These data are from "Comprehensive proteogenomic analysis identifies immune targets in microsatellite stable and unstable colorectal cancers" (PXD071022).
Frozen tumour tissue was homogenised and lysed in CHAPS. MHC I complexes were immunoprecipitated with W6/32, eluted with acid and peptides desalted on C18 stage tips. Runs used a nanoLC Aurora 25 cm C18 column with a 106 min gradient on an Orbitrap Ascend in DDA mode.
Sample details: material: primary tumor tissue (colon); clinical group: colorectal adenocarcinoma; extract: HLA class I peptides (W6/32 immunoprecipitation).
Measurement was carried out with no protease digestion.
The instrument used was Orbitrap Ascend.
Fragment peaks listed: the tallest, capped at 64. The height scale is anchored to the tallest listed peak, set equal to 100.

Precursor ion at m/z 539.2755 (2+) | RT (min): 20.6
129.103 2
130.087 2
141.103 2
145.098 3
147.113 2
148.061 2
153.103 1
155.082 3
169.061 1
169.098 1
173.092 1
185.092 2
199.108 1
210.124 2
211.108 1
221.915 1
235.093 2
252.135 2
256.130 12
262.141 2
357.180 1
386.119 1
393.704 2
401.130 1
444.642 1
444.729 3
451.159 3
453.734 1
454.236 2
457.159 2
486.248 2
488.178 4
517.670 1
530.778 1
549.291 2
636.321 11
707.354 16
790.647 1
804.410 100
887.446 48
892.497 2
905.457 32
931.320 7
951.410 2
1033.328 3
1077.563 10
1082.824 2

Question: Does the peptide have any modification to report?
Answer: No, there is none to report.

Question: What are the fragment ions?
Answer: 129.103 y1-H2O, 130.087 y1-NH3, 141.103 internal PA-CO, 145.098 a2, 147.113 y1, 155.082 b2-H2O, 169.098 internal PA, 173.092 b2, 199.108 internal TP, 256.130 b3-H2O, 262.141 y2, 357.180 internal TPAS, 393.704 y8-H2O++, 549.291 y5, 636.321 y6, 707.354 y7, 804.410 y8, 887.446 y9-H2O, 905.457 y9

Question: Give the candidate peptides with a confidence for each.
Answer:
1. ATTPASSSIDK [99%]

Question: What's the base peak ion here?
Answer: m/z 804.410 is y8: the last 8 residues (PASSSIDK), charge 1+.